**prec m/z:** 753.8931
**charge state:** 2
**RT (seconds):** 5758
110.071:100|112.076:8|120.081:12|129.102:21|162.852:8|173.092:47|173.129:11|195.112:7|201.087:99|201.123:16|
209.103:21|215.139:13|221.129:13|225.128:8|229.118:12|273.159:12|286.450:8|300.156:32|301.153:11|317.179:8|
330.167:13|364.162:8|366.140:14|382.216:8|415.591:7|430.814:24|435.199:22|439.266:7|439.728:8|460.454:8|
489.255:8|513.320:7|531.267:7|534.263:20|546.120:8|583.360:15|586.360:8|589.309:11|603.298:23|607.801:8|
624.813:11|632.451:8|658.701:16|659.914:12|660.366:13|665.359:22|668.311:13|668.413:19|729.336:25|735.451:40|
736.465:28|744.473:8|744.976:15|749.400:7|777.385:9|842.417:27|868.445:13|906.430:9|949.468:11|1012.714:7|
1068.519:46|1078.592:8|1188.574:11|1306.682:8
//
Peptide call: AEVEGKDLPEHAVL (secure)
Chemical formula: C66H107N17O23; Monoisotopic mass: 1505.7726 Da; Matched intensity: 51%; Source protein: Heterogeneous nuclear ribonucleoprotein U (HNRNPU, Q00839); Protein's organism: Homo sapiens; Neutral mass: 1505.772 Da; Order not fixed by the main ion series: A1-E2, G5-D7, P9-E10, A12-L14
Peak assignments:
- imm H, 110.07
- a2+, 173.09
- b2+, 201.09
- internal EV-CO, 201.12
- internal HA, 209.10
- internal EV, 229.12
- b3+, 300.16
- internal PEH, 364.16
- internal PEHA, 435.20
- y4+, 439.27
- internal PEHAV, 534.26
- b11++, 603.30
- y6+, 665.36
- b7+, 729.34
- b8+, 842.42
- b10+, 1068.52
- y10+, 1078.59
- b11-NH3+, 1188.57
- y12+, 1306.68

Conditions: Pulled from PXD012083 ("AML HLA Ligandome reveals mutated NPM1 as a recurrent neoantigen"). The sample derives from Homo sapiens. Sample conditions: material: peripheral blood mononuclear cells; clinical group: acute myeloid leukemia; extract: HLA-bound peptides (immunoprecipitation). Undigested sample; no protease applied. Fragmentation: HCD.